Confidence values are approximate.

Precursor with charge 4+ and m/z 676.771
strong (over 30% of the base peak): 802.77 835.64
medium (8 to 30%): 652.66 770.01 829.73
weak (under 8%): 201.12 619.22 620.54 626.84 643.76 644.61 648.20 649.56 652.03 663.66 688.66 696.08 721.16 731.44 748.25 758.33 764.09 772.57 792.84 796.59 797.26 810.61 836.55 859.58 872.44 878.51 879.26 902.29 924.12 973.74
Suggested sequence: AEVDESKVEDEKEGS(+79.97)EDENDNEK
Confidence: likely
Next best: AEVDES(+79.97)KVEDEKEGSEDENDNEK (unlikely)
Peak annotations (first sequence):
b2 201.12
y5 619.22
precursor-98(4+) 652.66
y18(3+) 721.16
y19(3+) 764.09
y20-98(3+) 770.01
y20(3+) or y21-98(3+) 802.77
y21-18(3+) or y21-17(3+) 829.73
y21(3+) 835.64
y14(2+) 859.58
b16-98(2+) 872.44
y22(3+) 878.51

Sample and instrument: The sample originates from Arabidopsis thaliana. Sample conditions: material: guard cell protoplasts; extract: phosphopeptides (HAMMOC enrichment). Protein cleavage by trypsin. The data come from LTQ Orbitrap. Expect fragment mass errors of up to 0.5 m/z.